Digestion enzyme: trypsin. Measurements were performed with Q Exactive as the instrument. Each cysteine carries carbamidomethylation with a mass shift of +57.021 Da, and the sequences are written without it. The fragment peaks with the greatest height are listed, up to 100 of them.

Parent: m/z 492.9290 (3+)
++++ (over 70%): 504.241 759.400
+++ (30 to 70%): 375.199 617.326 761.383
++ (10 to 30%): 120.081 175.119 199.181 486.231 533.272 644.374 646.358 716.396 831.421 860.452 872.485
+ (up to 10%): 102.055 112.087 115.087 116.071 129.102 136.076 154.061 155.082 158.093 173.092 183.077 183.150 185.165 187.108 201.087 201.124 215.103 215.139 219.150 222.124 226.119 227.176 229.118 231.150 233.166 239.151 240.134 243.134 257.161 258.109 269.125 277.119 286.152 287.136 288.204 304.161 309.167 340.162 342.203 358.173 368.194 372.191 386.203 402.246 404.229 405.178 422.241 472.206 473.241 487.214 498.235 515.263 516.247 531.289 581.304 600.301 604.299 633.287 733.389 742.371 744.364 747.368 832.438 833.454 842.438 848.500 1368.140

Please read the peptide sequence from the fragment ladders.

Precursor record: m/z 492.9290 | charge 3+ | neutral mass 1475.765 Da.

Take water plus a proton (19.018) as the start and read the y series from the C-terminus:
y1 175.119: +156.101 = R
y2 304.161: +129.042 = E
y3 375.199: +71.038 = A
y4 504.241: +129.042 = E
y5 617.326: +113.085 = L/I
y6 716.396: +99.070 = V
y7 831.421: +115.025 = D
Last y -> MH+ (whole peptide): 645.35 = a gap that this step does not resolve

With a proton (1.007) as the starting point, the b ladder from the N-terminus reads:
b2 257.161: +256.154 = a gap (could be K + Q, in either order)
b3 386.203: +129.042 = E
b4 533.272: +147.069 = F
b5 646.358: +113.086 = L/I
b6 761.383: +115.025 = D
b7 860.452: +99.069 = V

What the steps support is (256.154 Da)EFLDVLEAER; they leave the rest open. L is written for L/I.

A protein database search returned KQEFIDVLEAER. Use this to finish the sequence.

256.154 = KQ (calculated 256.154)
Its calculated mass is 1475.762 Da, and the precursor gives 1475.765.

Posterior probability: 99%
Ions assigned: 175.12 y1; 304.16 y2; 375.20 y3; 504.24 y4; 617.33 y5; 309.17 y5^2; 716.40 y6; 831.42 y7; 257.16 b2; 386.20 b3; 533.27 b4; 646.36 b5; 761.38 b6; 860.45 b7; 158.09 y1-NH3; 286.15 y2-H2O; 287.14 y2-NH3; 358.17 y3-NH3; 486.23 y4-H2O; 487.21 y4-NH3; 600.30 y5-NH3; 239.15 b2-H2O; 240.13 b2-NH3; 368.19 b3-H2O; 515.26 b4-H2O; 516.25 b4-NH3; 744.36 b6-NH3; 372.19 b6-H2O^2; 842.44 b7-H2O; 733.39 a6; 173.09 internal EA-CO; 183.08 internal EA-H2O; 187.11 internal DV-CO; 201.09 internal EA; 201.12 internal ID-CO; 215.10 internal DV; 215.14 internal LE-CO; 229.12 internal ID; 243.13 internal LE; 258.11 internal QE; 277.12 internal EF; 405.18 internal QEF; 102.06 Imm-E; 112.09 Imm-R-NH3; 120.08 Imm-F
Probably mixed in: IIDLENIR [z=2] - 227.18 b2; 288.20 y2; 342.20 b3; 402.25 y3; 531.29 y4; 644.37 y5; 759.40 y6; 872.49 y7